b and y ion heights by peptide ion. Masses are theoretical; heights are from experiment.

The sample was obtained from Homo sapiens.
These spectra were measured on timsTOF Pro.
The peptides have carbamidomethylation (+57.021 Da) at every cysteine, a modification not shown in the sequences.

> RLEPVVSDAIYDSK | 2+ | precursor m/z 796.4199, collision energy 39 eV
234.145 [79] <y2>
349.172 [75] <y3>
399.235 [100] <b3>
512.235 [62] <y4>
595.356 [78] <b5>
694.425 [80] <b6>
696.356 [59] <y6>
781.457 [52] <b7>
811.383 [91] <y7>
896.484 [97] <b8>
898.415 [37] <y8>
967.521 [53] <b9>
1080.605 [38] <b10>
1322.647 [33] <y12>
1358.695 [37] <b12>
1445.727 [46] <b13>

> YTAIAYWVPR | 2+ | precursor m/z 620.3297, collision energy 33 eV
371.240 [46] <y3>
557.319 [58] <y4>
720.383 [100] <y5>
791.420 [83] <y6>
904.504 [59] <y7>
975.541 [82] <y8>
1076.589 [72] <y9>

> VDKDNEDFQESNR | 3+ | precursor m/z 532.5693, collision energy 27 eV
376.194 [87] <y3>
505.237 [83] <y4>
572.267 [38] <b5>
633.295 [100] <y5>
701.310 [35] <b6>
748.816 [71] <y12²⁺>
780.363 [57] <y6>
816.337 [46] <b7>
963.405 [41] <b8>
1091.464 [61] <b9>

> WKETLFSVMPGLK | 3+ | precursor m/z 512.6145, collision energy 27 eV
315.182 [34] <b2>
414.271 [53] <y4>
439.744 [61] <y8²⁺>
444.224 [20] <b3>
545.272 [29] <b4>
545.312 [34] <y5>
644.380 [23] <y6>
658.356 [19] <b5>
731.412 [100] <y7>
805.424 [43] <b6>
878.480 [41] <y8>
892.456 [45] <b7>

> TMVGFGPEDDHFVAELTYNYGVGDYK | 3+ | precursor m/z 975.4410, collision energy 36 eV
233.095 [77] <b2>
425.203 [94] <y3>
536.254 [61] <b5>
581.293 [78] <y5>
593.275 [44] <b6>
716.814 [100] <b13²⁺>
869.920 [51] <y15²⁺>
915.421 [19] <y8>
934.398 [30] <b9>
1166.524 [72] <y20²⁺>
1195.035 [65] <y21²⁺>
1292.616 [17] <y11>
1297.079 [94] <y23²⁺>
1346.614 [17] <y24²⁺>
1432.620 [44] <b13>

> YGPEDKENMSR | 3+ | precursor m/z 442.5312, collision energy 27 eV
393.191 [36] <y3>
467.201 [47] <b8²⁺>
504.724 [67] <y8²⁺>
507.234 [46] <y4>
581.761 [100] <y10²⁺>
636.277 [50] <y5>
764.372 [86] <y6>
879.399 [56] <y7>

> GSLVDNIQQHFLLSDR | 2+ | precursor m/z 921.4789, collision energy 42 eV
377.178 [100] <y3>
472.240 [77] <b5>
699.367 [78] <b7>
750.414 [92] <y6>
887.473 [75] <y7>
1015.532 [55] <y8>
1143.591 [38] <y9>

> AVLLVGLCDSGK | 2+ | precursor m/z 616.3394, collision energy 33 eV
284.197 [57] <b3>
291.166 [28] <y3>
397.281 [19] <b4>
406.193 [41] <y4>
496.349 [52] <b5>
566.224 [53] <y5>
679.308 [43] <y6>
736.329 [100] <y7>
835.398 [86] <y8>
948.482 [48] <y9>
1061.566 [39] <y10>